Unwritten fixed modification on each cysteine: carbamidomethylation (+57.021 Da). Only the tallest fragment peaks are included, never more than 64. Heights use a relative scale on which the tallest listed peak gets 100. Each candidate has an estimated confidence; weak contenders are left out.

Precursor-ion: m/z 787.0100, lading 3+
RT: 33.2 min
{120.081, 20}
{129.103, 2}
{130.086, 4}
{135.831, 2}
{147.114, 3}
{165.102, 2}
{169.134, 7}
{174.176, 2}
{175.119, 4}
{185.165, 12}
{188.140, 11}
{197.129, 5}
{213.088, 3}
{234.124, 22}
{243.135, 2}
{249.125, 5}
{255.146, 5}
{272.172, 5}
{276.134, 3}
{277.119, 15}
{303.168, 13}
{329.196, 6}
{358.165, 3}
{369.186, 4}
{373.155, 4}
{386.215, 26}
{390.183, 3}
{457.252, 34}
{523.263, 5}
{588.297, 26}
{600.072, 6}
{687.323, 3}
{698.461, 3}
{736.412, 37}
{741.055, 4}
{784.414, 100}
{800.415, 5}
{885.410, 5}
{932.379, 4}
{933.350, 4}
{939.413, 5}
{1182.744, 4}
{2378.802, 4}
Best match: (ac)-YGTMAERCSETSCPVMAGGPR
Confidence: strong
Modified residues: acetylation on the N-terminus
Molecular formula: C94H151N29O34S4
Calculated mass: 2357.9861 Da
Precursor mass error: +9.3 ppm
Share of listed intensity explained: 50%
Backbone bonds with an ion: 7 of 20
Organism: Homo sapiens
Order taken from the database: Y1-C13, P14-V15
Labelled peaks:
- 784.414: y8
- 457.252: y5
- 588.297: y6
- 386.215: y4
- 169.134: internal PV-28
- 329.196: y3
- 197.129: internal PV
- 272.172: y2
- 255.146: y2-17
- 369.186: y4-17
- 175.119: y1
- 165.102: y3^2

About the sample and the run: Taxon: Homo sapiens. The data were collected using HCD fragmentation.